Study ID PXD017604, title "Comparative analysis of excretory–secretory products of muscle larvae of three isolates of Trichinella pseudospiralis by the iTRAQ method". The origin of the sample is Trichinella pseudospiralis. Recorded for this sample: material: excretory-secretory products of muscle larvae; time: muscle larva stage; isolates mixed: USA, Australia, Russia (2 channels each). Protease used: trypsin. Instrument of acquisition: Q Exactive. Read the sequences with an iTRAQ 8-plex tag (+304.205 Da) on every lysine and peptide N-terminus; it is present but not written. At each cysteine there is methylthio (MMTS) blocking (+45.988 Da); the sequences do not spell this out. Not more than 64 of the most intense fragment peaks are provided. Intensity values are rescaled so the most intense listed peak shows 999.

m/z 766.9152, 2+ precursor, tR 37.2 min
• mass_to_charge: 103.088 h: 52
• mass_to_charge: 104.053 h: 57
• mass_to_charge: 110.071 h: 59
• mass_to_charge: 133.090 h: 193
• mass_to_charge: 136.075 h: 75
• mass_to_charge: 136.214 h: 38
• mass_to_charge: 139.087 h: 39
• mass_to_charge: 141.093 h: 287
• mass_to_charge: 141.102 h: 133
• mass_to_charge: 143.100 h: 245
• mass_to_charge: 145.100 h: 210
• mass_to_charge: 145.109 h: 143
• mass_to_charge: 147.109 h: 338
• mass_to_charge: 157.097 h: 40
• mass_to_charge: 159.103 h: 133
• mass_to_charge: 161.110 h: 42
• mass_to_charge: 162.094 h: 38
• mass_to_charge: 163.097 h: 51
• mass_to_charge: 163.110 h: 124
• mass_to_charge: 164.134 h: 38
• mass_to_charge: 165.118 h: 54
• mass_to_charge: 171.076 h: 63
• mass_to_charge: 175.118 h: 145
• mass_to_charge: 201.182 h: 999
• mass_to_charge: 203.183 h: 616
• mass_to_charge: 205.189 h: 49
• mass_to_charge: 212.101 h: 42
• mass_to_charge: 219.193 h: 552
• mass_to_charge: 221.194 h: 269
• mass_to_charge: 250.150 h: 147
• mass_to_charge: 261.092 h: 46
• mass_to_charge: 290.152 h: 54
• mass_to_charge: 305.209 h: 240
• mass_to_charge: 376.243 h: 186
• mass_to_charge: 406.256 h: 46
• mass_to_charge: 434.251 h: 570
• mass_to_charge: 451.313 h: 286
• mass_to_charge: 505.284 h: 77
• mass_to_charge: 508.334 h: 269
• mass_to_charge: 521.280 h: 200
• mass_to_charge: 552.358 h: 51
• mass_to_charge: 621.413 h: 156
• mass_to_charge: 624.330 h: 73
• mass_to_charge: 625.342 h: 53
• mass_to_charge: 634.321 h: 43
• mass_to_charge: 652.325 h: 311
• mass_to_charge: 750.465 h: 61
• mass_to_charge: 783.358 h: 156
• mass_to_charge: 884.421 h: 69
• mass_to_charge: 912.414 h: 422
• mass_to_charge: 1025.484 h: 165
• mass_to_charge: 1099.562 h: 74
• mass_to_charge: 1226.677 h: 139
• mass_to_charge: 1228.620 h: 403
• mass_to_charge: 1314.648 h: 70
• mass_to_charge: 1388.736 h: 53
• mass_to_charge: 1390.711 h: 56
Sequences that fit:
- ESMMEIGK (99%)
Elemental formula: C51[13C]14H113N15[15N]2O20S2 | Calculated mass: 1531.8200 Da | Matched intensity: 33% | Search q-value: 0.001
Assigned peaks:
434.251 → b1+
912.414 → b5+
652.325 → b3+
451.313 → y1+
508.334 → y2+
305.209 → whole tag
521.280 → b2+
1025.484 → b6+
621.413 → y3+
783.358 → b4+
1099.562 → y7+
624.330 → a3+
750.465 → y4+
104.053 → Imm-M
406.256 → a1+
634.321 → b3-H2O+